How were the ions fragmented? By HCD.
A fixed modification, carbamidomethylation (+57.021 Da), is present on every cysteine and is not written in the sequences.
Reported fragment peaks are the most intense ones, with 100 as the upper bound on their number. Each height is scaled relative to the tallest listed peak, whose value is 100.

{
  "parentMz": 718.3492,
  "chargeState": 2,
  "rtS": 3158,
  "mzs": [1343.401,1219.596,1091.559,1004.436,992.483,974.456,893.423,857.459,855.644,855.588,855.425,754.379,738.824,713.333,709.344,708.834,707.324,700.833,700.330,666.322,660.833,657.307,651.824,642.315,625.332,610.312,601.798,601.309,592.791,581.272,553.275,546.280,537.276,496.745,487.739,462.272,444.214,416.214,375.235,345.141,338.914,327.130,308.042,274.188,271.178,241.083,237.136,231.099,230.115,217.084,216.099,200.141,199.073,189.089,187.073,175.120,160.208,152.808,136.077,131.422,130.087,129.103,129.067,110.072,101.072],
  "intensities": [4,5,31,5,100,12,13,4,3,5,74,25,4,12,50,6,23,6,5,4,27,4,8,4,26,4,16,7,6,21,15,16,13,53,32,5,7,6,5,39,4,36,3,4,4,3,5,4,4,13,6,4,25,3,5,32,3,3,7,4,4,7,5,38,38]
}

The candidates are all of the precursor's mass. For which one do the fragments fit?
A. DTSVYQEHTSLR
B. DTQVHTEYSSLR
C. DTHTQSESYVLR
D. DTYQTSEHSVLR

DTQVHTEYSSLR, choice B. The matched b and y ions number 6 for A, 17 for B, 5 for C and 5 for D.

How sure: confident
Marked peaks: y1 at 175.12; y3 at 375.24; y4 at 462.27; y5 at 625.33; y6 at 754.38; y7 at 855.43; y8 at 992.48; y8++ at 496.75; y9 at 1091.56; y9++ at 546.28; y10 at 1219.60; y10++ at 610.31; y11++ at 660.83; b2 at 217.08; b3 at 345.14; b4 at 444.21; b5 at 581.27; y2-NH3 at 271.18; y8-H2O at 974.46; y8-H2O++ at 487.74; y9-H2O++ at 537.28; y10-H2O++ at 601.31; y10-NH3++ at 601.80; y11-H2O++ at 651.82; b2-H2O at 199.07; b3-H2O at 327.13; a2 at 189.09; a4 at 416.21; a5 at 553.28; precursor-H2O++ at 709.34; internal TQ at 230.12; internal TE at 231.10; internal VH at 237.14; imm(Q) at 101.07; imm(H) at 110.07; imm(Y) at 136.08